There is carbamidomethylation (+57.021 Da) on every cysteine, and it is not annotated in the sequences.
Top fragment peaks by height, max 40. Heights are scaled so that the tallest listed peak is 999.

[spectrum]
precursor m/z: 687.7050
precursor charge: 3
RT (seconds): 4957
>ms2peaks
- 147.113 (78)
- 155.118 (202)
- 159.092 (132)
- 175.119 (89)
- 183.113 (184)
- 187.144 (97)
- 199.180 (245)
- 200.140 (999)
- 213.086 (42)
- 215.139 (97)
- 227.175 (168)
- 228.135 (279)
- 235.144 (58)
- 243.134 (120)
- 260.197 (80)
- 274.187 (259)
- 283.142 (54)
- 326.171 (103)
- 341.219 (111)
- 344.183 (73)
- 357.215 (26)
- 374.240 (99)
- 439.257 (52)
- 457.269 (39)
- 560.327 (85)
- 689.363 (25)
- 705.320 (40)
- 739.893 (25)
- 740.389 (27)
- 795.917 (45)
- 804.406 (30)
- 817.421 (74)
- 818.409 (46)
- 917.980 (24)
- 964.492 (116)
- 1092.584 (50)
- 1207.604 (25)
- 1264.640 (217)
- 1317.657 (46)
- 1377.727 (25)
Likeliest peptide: NILLETIGDKFEQWNLK - secure
PTMs: none | Molecular formula: C95H149N23O28 | Theoretical neutral mass: 2060.0942 Da | Precursor error: -0.5 ppm | Explained intensity: 75% | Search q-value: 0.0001 | Neutral mass: 2060.093 Da
Explained peaks: 200.14 [a2+] | 228.14 [b2+] | 199.18 [internal IL-CO] | 1264.64 [y10+] | 227.18 [internal IL] | 159.09 [imm. W] | 243.13 [internal LE] | 964.49 [y7+] | 341.22 [b3+] | 326.17 [internal LET-H2O] | 374.24 [y3+] | 215.14 [internal TI] | 187.14 [internal TI-CO] | 560.33 [y4+] | 260.20 [y2+] | 147.11 [y1+] | 817.42 [y6+] | 344.18 [internal LET] | 1092.58 [y8+] | 457.27 [internal LLET] | 804.41 [y13++] | 740.39 [y12++ 13C] | 357.22 [y3-NH3+] | 739.89 [y12++] | 689.36 [y11++] | 1207.60 [y9+] | 1377.73 [y11+]

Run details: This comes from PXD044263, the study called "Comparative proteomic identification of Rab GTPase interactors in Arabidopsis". The sample was prepared from Arabidopsis thaliana. The study sought candidate interactors of post-Golgi Rab GTPases in Arabidopsis roots. GFP-tagged RAB-A5c, RAB-A2a and RAB-G3f were pulled down with anti-GFP beads from crosslinked microsomes, with untagged wild-type Col-0 plants as control, about three replicates per line. Interactor lists were ranked by comparing the proteomes. Conditions of this sample: strain: Col-0; material: roots; treatment: naphthyl acetic acid; dose: 5 µM; time: 3 days after treatment (17 days growth); medium: 0.3x Murashige and Skoog, 1% sucrose, liquid; extract: anti-GFP co-immunoprecipitation of crosslinked microsomes. Proteins were subjected to digestion with trypsin. Run on Q Exactive.